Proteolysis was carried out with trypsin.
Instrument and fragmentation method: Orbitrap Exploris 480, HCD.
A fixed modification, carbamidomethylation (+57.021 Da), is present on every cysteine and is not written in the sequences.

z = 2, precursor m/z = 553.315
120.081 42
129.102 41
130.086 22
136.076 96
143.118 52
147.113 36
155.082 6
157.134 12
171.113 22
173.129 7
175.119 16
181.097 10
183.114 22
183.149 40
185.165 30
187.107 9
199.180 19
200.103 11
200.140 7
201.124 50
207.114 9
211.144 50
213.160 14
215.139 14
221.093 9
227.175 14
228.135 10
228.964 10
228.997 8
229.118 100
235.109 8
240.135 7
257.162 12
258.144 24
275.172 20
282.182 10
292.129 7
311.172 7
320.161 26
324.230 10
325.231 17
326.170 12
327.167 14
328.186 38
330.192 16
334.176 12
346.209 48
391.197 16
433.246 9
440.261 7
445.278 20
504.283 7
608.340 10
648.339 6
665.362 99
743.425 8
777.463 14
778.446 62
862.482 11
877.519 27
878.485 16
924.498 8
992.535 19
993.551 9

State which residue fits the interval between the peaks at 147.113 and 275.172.
Subtraction gives 128.059, which matches the residue mass of glutamine (Q) (128.059).

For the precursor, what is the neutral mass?
Mass (neutral) 1104.615 Da, computed as (m/z − 1.00728) × 2.

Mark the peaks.
mz,ion
129.102,y1-H2O
130.086,y1-NH3
136.076,imm. Y
143.118,int LG-CO
147.113,y1
171.113,int LG
185.165,int VL-CO
200.103,int AQ
201.124,a2
213.160,int VL
221.093,int GY
229.118,b2
257.162,y2-H2O
258.144,y2-NH3
275.172,y2
320.161,int GYV
328.186,b3
334.176,int LGY
346.209,y3
391.197,int GYVA
433.246,int VLGY
445.278,y4
608.340,y5
648.339,y6-NH3
665.362,y6
778.446,y7
877.519,y8
992.535,y9

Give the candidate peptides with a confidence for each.
LDVLGYVAQK, 0.99